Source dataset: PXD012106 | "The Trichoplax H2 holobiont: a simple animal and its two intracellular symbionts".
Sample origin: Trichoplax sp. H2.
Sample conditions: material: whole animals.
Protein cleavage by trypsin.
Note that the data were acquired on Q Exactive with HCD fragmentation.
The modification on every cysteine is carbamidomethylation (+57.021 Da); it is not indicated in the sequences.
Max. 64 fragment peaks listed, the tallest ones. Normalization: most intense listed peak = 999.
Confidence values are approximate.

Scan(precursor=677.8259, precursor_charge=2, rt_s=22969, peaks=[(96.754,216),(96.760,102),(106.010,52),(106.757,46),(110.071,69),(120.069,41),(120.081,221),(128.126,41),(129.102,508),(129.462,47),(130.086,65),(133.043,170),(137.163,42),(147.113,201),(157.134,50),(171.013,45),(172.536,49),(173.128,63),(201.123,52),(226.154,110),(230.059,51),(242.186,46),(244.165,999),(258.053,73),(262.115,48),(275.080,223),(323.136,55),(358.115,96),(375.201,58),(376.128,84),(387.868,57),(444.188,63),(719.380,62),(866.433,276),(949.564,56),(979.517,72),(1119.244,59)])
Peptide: CNTIFNVFDPK, 99%
Formula: C61H91N15O18S
Calculated mass: 1353.6387 Da
Precursor mass error: -1.1 ppm
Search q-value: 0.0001
From protein: Uncharacterized protein (TRIADDRAFT_62006, B3SCK6)
Annotation:
ion	m/z
y1	147.113
y2	244.165
y6	719.380
y7	866.433
y8	979.517
b2	275.080
b3	376.128
y1-18	129.102
y1-17	130.086
y2-18	226.154
b2-17	258.053
b3-18	358.115
a1	133.043
internal IFN	375.201
imm(F)	120.081